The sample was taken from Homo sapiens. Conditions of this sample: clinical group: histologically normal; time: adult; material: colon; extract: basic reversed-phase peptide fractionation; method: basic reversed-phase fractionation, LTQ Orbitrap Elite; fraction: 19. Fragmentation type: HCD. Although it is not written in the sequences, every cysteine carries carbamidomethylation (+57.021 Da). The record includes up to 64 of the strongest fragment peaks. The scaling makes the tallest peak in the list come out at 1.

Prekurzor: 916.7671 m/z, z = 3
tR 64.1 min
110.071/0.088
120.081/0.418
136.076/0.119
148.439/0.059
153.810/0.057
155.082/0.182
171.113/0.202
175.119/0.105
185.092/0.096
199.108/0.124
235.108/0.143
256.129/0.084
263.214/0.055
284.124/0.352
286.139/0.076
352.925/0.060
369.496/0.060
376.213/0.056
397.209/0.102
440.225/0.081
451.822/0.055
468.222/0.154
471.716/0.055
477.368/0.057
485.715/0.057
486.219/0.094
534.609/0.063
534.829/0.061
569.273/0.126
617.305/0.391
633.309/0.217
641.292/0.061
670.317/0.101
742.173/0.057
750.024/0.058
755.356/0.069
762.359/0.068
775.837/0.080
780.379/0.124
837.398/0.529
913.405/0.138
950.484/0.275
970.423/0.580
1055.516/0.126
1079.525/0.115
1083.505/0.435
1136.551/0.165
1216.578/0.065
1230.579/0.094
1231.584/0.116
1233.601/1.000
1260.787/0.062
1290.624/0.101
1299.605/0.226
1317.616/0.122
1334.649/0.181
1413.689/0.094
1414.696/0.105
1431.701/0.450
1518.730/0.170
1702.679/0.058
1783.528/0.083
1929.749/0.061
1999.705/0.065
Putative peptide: AASTHTTNEGIFSPTPGELGFSSFHR
ID confidence: high
Competing matches: nothing close
Theoretical neutral mass: 2747.2940 Da | Share of listed intensity explained: 83% | Cleavages seen: 17 of 25 | Protein: Basement membrane-specific heparan sulfate proteoglycan core protein (HSPG2, P98160) | Precursor neutral mass: 2747.279 Da | Order not fixed by the main ion series: A1-H5, N8-E9, S22-H25
Fragment assignments: {"110.071": "imm(H)", "120.081": "imm(F)", "155.082": "internal PG", "171.113": "internal GI", "175.119": "y1", "185.092": "internal SP", "199.108": "internal PT", "235.108": "internal FS", "256.129": "internal TPG", "284.124": "internal PGE", "286.139": "internal SPT", "397.209": "internal PGEL", "440.225": "a5", "468.222": "b5", "485.715": "b10(2+)", "569.273": "b6", "617.305": "y11(2+)", "633.309": "y5", "670.317": "b7", "780.379": "y6", "837.398": "y7", "913.405": "b9", "950.484": "y8", "970.423": "b10", "1055.516": "a11", "1079.525": "y9", "1083.505": "b11", "1136.551": "y10", "1216.578": "y11-NH3", "1230.579": "b12", "1231.584": "b12 isotope", "1233.601": "y11", "1299.605": "b13-H2O", "1317.616": "b13", "1334.649": "y12", "1413.689": "y13-H2O", "1414.696": "y13-H2O isotope", "1431.701": "y13", "1518.730": "y14"}